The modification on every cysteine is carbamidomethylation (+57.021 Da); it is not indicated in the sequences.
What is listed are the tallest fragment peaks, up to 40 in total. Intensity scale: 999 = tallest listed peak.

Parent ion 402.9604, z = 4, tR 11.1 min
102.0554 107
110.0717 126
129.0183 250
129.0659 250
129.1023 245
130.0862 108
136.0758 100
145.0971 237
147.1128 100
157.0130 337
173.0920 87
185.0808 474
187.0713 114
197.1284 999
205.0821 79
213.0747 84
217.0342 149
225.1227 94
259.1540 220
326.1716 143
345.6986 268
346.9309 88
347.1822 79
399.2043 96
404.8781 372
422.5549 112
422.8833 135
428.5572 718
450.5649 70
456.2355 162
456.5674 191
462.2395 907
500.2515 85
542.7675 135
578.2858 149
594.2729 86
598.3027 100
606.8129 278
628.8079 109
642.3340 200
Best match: [-17.0265]-QITAGRHGDSVRNSK (0.90)
Chemical formula: C65H109N25O23
Calculated monoisotopic mass: 1607.8128 Da
Error: -0.2 ppm
Backbone bonds with an ion: 6 of 14
Order not fixed by the main ion series: Q1-I2, G5-R6, H7-D9, S10-S14
Assigned peaks: 147.1128 y1 | 345.6986 y6++ | 500.2515 y9++ | 606.8129 y11++ | 404.8781 y11+++ | 642.3340 y12++ | 428.5572 y12+++ | 462.2395 y13+++ | 346.9309 y13++++ | 225.1227 b2 | 326.1716 b3 | 129.1023 y1-H2O | 130.0862 y1-NH3 | 598.3027 y11-NH3++ | 197.1284 a2 | 129.0659 internal AG | 145.0971 internal TA-CO | 173.0920 internal TA | 110.0717 immonium H | 347.1822 y13++++ iso1

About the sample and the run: The specimen is from Homo sapiens. Fragmented by HCD.